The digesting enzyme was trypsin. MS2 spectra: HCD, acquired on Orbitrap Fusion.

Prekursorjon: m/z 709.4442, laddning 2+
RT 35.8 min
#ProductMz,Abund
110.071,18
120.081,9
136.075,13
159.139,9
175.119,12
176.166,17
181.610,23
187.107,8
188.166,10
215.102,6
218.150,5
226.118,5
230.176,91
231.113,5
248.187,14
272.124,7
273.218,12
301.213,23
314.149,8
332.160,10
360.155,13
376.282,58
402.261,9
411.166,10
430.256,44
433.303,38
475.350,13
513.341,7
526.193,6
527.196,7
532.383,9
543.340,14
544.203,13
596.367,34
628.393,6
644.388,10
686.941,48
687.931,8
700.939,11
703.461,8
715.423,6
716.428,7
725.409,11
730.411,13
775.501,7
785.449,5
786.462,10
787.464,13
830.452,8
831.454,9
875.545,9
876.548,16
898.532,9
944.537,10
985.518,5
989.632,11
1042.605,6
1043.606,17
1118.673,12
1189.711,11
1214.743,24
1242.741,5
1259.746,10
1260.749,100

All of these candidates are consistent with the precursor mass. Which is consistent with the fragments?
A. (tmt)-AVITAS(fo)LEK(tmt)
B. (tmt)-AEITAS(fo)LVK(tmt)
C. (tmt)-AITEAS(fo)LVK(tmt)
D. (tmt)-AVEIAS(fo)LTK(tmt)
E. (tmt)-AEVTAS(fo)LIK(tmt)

The answer is (tmt)-AEITAS(fo)LVK(tmt), option B.

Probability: 90%
Peak labels:
376.282 y1
430.256 b2
301.213 b1
543.340 b3
475.350 y2
273.218 a1
700.939 parent-NH3^2
644.388 b4
875.545 y6
402.261 a2
703.461 y4
830.452 b6
715.423 b5
1042.605 b8